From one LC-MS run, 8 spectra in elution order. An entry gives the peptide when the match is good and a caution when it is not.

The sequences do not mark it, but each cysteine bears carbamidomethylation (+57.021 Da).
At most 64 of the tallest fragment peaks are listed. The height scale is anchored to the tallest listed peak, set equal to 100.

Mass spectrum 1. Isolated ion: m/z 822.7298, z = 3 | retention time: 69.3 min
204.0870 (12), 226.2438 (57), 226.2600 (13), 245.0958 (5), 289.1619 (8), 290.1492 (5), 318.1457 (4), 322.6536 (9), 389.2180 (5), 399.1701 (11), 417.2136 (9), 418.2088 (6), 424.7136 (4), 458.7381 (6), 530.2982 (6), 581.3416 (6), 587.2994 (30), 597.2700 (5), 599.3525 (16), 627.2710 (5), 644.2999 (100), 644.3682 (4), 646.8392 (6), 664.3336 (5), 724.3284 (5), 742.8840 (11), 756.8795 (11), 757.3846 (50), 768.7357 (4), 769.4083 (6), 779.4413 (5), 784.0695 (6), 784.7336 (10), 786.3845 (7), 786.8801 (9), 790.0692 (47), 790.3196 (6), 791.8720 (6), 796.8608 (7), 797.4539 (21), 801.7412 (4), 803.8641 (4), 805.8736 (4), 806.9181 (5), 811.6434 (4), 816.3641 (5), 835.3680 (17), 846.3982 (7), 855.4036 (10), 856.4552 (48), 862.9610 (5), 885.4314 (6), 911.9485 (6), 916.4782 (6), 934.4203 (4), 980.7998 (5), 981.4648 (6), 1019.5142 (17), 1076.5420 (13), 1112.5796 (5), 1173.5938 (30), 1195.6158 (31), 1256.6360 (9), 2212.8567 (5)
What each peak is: 245.0958 [internal PM(ox)], 289.1619 [y2], 318.1457 [internal PGY], 322.6536 [y5(2+)], 417.2136 [internal PGYV], 418.2088 [y3], 530.2982 [internal PGYVI], 581.3416 [b5-H2O], 587.2994 [y10(2+)], 599.3525 [b5], 627.2710 [y5-NH3], 644.2999 [y5], 646.8392 [b12-H3PO4(2+)], 664.3336 [y12-H3PO4(2+)], 724.3284 [b13(2+)], 756.8795 [b14-H3PO4(2+)], 757.3846 [y6], 779.4413 [b7-H2O], 786.3845 [y14-H3PO4(2+)], 786.8801 [y14-H3PO4(2+) iso1], 790.0692 [precursor-H3PO4(3+)], 796.8608 [b14-H2O(2+)], 797.4539 [b7], 805.8736 [b14(2+)], 835.3680 [y14(2+)], 846.3982 [b15-H2O(2+)], 855.4036 [b15(2+)], 856.4552 [y7], 862.9610 [b16-H3PO4(2+)], 885.4314 [y16-H3PO4(2+)], 911.9485 [b16(2+)], 934.4203 [y16(2+)], 1019.5142 [y8], 1076.5420 [y9], 1112.5796 [b10], 1173.5938 [y10], 1195.6158 [b11-H3PO4], 1256.6360 [y11-H3PO4]
Sequences that fit: {"KLQQTPTPM(ox)AT(ph)PGYVIPEENR": "99%"}
Elemental formula: C104H169N28O37PS
Intensity explained: 73%
Observed mass: 2465.168 Da
Residues whose order the peaks leave open: K1-T5, P6-T7, P8-A10, P17-E18, N20-R21

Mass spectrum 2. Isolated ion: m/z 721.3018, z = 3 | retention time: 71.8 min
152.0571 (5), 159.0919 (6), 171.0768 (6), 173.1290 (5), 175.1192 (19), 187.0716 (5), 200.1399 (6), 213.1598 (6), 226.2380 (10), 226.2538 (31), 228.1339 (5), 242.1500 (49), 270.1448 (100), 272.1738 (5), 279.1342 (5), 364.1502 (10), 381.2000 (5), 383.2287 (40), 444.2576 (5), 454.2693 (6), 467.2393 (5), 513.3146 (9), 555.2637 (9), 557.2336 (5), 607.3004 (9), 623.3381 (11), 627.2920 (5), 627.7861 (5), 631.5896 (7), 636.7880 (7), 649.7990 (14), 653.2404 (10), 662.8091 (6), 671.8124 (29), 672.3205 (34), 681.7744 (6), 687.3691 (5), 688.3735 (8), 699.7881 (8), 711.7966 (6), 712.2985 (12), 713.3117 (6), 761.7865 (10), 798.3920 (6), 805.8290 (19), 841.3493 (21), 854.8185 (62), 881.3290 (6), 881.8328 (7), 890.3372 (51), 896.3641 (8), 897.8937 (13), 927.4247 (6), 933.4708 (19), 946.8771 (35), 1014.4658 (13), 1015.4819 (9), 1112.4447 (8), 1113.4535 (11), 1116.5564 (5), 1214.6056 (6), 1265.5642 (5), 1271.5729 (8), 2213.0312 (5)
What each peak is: 171.0768 [b2], 175.1192 [y1], 187.0716 [internal GE], 213.1598 [internal VL], 242.1500 [a3], 270.1448 [b3], 381.2000 [y3-H3PO4], 383.2287 [b4], 454.2693 [b5], 555.2637 [y5-H3PO4], 631.5896 [y17(3+)], 653.2404 [y5], 681.7744 [y12(2+)], 761.7865 [y13(2+)], 798.3920 [y8-H3PO4], 805.8290 [y15-H3PO4(2+)], 841.3493 [y16-H3PO4(2+)], 854.8185 [y15(2+)], 881.3290 [y16-H2O(2+)], 881.8328 [y16-NH3(2+)], 890.3372 [y16(2+)], 896.3641 [y8], 897.8937 [y17-H3PO4(2+)], 927.4247 [y9-H3PO4], 946.8771 [y17(2+)], 1014.4658 [y10-H3PO4], 1112.4447 [y10]
Sequences that fit: {"(ac)-AGVLAGECSYSESGVSSHS(ph)R": "55%", "(ac)-AGVLAGECSYSESGVS(ph)SHSR": "25%", "(ac)-AGVLAGECSYSESGVSS(ph)HSR": "20%"}
The peaks do not settle the modification site.
Observed mass: 2160.884 Da

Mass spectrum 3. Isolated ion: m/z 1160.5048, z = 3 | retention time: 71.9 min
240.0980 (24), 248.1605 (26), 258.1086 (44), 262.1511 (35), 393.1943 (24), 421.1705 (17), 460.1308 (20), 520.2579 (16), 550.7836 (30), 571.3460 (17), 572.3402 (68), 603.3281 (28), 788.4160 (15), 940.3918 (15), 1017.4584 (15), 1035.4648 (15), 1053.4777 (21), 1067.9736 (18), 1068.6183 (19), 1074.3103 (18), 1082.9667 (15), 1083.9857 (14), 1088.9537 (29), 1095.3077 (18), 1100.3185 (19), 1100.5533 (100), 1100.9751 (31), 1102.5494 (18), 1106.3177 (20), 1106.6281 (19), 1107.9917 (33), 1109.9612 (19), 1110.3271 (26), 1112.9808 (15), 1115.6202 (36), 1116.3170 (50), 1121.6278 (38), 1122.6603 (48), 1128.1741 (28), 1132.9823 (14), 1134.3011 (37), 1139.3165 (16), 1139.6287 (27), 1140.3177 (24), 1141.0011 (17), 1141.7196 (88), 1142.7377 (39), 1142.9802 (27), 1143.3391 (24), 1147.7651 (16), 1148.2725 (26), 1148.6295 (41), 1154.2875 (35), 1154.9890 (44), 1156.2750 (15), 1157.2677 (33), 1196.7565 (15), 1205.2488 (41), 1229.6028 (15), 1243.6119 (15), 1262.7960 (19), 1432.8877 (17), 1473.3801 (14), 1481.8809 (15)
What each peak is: none made
Sequences that fit: no peptide assigned
Observed mass: 3478.493 Da

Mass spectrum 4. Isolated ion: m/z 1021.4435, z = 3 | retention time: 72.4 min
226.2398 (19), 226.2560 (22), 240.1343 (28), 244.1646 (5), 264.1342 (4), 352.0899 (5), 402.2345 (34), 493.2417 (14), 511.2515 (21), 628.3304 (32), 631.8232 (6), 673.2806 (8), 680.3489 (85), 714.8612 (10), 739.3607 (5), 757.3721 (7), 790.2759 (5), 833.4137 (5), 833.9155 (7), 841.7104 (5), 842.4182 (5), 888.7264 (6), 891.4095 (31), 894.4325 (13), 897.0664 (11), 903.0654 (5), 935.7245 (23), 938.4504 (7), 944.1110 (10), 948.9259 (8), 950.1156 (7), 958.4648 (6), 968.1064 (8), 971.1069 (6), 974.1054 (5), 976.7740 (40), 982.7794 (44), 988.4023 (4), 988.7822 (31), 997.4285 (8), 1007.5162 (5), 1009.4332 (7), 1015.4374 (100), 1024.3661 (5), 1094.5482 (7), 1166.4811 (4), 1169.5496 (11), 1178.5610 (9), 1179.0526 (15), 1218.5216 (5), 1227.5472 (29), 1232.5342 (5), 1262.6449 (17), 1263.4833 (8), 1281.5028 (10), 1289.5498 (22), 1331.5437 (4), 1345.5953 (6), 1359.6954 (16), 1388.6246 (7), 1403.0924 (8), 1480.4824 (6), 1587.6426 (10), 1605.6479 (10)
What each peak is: 240.1343 [b2-H2O], 352.0899 [internal PSS(ph)], 402.2345 [y4], 511.2515 [b5-H3PO4], 628.3304 [y6], 631.8232 [y12(2+)], 673.2806 [internal PPTFDD], 680.3489 [y13(2+)], 714.8612 [y14-H3PO4(2+)], 739.3607 [y7-H2O], 757.3721 [y7], 842.4182 [y17-H3PO4(2+)], 891.4095 [y17(2+)], 894.4325 [y8], 935.7245 [y26(3+)], 948.9259 [y18(2+)], 988.7822 [precursor-H3PO4(3+)], 997.4285 [y19-H2O(2+)], 1007.5162 [y9], 1015.4374 [precursor-H2O(3+)], 1094.5482 [y10], 1166.4811 [b10], 1178.5610 [y23-H3PO4(2+)], 1179.0526 [y23-H3PO4(2+) iso1], 1227.5472 [y23(2+)], 1262.6449 [y12], 1263.4833 [b11-H2O], 1281.5028 [b11], 1359.6954 [y13], 1403.0924 [y26(2+)], 1605.6479 [b15-H3PO4]
Sequences that fit: {"EKPSS(ph)PPTFDDGPTS(ph)PPASLHEPEPSAK": "75%", "EKPS(ph)SPPTFDDGPTS(ph)PPASLHEPEPSAK": "10%"}
The peaks do not settle the modification site.
Observed mass: 3061.309 Da

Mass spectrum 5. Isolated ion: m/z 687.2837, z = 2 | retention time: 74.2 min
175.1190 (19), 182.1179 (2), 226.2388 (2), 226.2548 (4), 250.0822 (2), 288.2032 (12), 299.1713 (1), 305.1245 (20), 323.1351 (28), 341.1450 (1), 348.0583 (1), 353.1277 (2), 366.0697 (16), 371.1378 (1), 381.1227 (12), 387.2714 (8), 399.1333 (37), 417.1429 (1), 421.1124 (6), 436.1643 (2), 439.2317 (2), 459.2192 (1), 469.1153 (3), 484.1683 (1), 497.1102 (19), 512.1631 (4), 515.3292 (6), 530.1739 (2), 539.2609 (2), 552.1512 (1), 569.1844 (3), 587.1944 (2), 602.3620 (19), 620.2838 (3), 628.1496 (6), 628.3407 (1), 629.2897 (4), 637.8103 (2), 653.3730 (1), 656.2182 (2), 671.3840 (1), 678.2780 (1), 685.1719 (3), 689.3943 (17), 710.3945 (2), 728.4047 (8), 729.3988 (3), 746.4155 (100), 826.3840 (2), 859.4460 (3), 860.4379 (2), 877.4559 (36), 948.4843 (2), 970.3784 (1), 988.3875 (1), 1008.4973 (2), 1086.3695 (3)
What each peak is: 175.1190 [y1], 288.2032 [y2], 348.0583 [b3-H2O], 366.0697 [b3], 387.2714 [y3], 399.1333 [b4-H3PO4], 439.2317 [y8(2+)], 469.1153 [a4], 497.1102 [b4], 515.3292 [y4], 530.1739 [b5-H3PO4], 539.2609 [y10-H3PO4(2+)], 587.1944 [b6-H3PO4], 602.3620 [y5], 628.1496 [b5], 671.3840 [y6-H2O], 678.2780 [precursor-H2O(2+)], 685.1719 [b6], 689.3943 [y6], 728.4047 [y7-H2O], 746.4155 [y7], 859.4460 [y8-H2O], 877.4559 [y8], 988.3875 [b10-H3PO4], 1008.4973 [y9], 1086.3695 [b10]
Sequences that fit: {"(pyro)-QSS(ph)MMGSSQVIR": "75%", "(pyro)-QS(ph)SMMGSSQVIR": "25%"}
The peaks do not settle the modification site.
Observed mass: 1372.553 Da

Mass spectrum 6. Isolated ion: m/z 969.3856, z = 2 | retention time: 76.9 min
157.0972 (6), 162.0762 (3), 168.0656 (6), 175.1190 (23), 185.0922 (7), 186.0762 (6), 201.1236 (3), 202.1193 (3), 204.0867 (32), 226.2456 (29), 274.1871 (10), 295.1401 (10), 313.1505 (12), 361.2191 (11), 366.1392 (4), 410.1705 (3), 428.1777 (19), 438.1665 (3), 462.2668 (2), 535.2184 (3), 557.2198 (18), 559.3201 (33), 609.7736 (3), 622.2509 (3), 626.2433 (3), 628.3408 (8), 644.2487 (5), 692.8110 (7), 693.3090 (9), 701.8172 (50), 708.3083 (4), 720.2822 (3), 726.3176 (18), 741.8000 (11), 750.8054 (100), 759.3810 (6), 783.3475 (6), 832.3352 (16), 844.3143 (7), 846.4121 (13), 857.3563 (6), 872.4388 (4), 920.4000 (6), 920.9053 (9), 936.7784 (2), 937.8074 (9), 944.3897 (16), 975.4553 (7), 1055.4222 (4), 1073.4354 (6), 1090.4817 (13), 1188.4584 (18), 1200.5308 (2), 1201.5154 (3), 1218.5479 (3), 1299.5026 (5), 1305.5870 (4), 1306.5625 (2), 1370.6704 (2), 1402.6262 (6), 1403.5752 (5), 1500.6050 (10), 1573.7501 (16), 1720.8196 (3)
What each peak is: 157.0972 [internal PS-CO], 175.1190 [y1], 185.0922 [internal PS], 274.1871 [y2], 295.1401 [internal PSQ-H2O], 313.1505 [internal PSQ], 361.2191 [y3], 410.1705 [a3], 428.1777 [internal PSQD], 438.1665 [b3], 462.2668 [y4], 535.2184 [b4], 557.2198 [internal PSQDE], 559.3201 [y5], 609.7736 [y11-H3PO4(2+)], 622.2509 [b5], 628.3408 [y6-H3PO4], 644.2487 [internal PSQDES], 701.8172 [y13-H3PO4(2+)], 708.3083 [y6-H2O], 726.3176 [y6], 741.8000 [y13-H2O(2+)], 750.8054 [y13(2+)], 759.3810 [y7-H3PO4], 783.3475 [y14-H3PO4(2+)], 832.3352 [y14(2+)], 846.4121 [y8-H3PO4], 857.3563 [y7], 920.4000 [precursor-H3PO4(2+)], 920.9053 [precursor-H3PO4(2+) iso1], 944.3897 [y8], 975.4553 [y9-H3PO4], 1055.4222 [y9-H2O], 1073.4354 [y9], 1090.4817 [y10-H3PO4], 1188.4584 [y10], 1218.5479 [y11-H3PO4], 1299.5026 [y11-NH3], 1402.6262 [y13-H3PO4], 1500.6050 [y13]
Sequences that fit: {"(pyro)-QYYPSQDESMS(ph)PTSVR": "99%"}
Elemental formula: C79H117N20O33PS
Intensity explained: 75%
Observed mass: 1936.757 Da
Residues whose order the peaks leave open: Q1-Y2

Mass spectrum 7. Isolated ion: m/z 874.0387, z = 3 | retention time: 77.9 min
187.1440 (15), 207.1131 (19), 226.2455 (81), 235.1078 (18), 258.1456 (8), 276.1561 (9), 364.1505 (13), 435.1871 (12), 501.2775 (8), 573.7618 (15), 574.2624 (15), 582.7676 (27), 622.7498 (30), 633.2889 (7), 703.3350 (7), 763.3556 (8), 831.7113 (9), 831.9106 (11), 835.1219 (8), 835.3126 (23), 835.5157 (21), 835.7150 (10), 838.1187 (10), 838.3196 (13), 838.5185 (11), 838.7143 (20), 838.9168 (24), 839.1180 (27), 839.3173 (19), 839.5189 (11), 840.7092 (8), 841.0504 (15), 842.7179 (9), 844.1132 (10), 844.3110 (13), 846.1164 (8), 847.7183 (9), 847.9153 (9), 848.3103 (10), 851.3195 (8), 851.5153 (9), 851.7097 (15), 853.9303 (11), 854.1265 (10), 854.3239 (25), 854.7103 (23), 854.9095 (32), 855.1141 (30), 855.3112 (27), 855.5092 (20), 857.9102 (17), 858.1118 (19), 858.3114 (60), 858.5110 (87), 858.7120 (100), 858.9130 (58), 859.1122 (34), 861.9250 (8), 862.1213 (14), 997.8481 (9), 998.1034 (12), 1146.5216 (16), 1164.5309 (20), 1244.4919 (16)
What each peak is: 207.1131 [a2], 235.1078 [b2], 364.1505 [b3], 435.1871 [b4], 501.2775 [y5], 573.7618 [y12-H3PO4(2+)], 574.2624 [y12-H3PO4(2+) iso1], 622.7498 [y12(2+)], 633.2889 [b6], 703.3350 [y7], 1146.5216 [y12-H3PO4], 1244.4919 [y12]
Sequences that fit: {"AYEAPTPGSGWASTPGGS(ph)YSDAGTPR": "75%", "AYEAPTPGSGWASTPGGSYS(ph)DAGTPR": "5%", "something unlisted": "20%"}
The peaks do not settle the modification site.
Observed mass: 2619.094 Da

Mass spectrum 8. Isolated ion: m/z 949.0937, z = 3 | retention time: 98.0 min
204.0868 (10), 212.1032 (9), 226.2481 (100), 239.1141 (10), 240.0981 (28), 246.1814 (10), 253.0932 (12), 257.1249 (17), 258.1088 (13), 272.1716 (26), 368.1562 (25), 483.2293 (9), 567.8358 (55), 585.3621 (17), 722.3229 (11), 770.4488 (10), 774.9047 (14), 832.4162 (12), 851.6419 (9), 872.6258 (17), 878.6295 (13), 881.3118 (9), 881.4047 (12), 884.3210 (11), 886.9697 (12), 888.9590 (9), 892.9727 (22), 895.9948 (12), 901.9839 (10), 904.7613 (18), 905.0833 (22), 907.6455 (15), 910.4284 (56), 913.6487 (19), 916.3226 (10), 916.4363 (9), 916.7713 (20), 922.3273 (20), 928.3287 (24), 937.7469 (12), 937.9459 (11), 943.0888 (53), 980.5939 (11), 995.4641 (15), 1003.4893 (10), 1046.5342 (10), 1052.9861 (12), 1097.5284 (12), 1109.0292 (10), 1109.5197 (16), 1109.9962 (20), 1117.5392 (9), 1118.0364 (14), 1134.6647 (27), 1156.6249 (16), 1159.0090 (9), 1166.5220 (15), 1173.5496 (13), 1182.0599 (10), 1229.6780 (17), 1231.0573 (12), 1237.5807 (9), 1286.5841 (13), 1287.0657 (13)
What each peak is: 239.1141 [b2-H2O], 240.0981 [b2-NH3], 257.1249 [b2], 272.1716 [y2], 368.1562 [b3-NH3], 483.2293 [y8(2+)], 722.3229 [y6], 774.9047 [y14-H3PO4(2+)], 832.4162 [y15-H3PO4(2+)], 881.4047 [y15(2+)], 888.9590 [y16-H3PO4(2+)], 916.4363 [precursor-H3PO4(3+)], 916.7713 [precursor-H3PO4(3+) iso1], 937.9459 [y16(2+)], 943.0888 [precursor-H2O(3+)], 995.4641 [y17(2+)], 1003.4893 [y18-H3PO4(2+)], 1046.5342 [y9-H2O], 1109.5197 [y19(2+)], 1117.5392 [y20-H3PO4(2+)], 1118.0364 [y20-H3PO4(2+) iso1], 1166.5220 [y20(2+)], 1182.0599 [y21-H3PO4(2+)], 1231.0573 [y21(2+)]
Sequences that fit: {"QQQENNNDLDSFFNSVSRPSS(ph)VPR": "55%", "QQQENNNDLDSFFNSVSRPS(ph)SVPR": "35%"}
The peaks do not settle the modification site.
Observed mass: 2844.259 Da

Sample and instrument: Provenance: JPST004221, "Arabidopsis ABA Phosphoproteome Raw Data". Species: Arabidopsis thaliana. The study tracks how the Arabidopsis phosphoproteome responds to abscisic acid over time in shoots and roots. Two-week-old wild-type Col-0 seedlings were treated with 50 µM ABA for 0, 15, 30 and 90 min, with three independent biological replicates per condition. Phosphopeptides enriched by HAMMOC (hydroxy acid-modified metal oxide chromatography); label-free quantification by data-dependent acquisition on a Q Exactive. The sample: strain: Col-0; genotype: wild type; material: root; treatment: abscisic acid (ABA); dose: 50 µM; time: 0 min; extract: phosphopeptide enrichment (HAMMOC). Peptides were produced with trypsin as the protease. How were the spectra acquired? On Q Exactive, using HCD.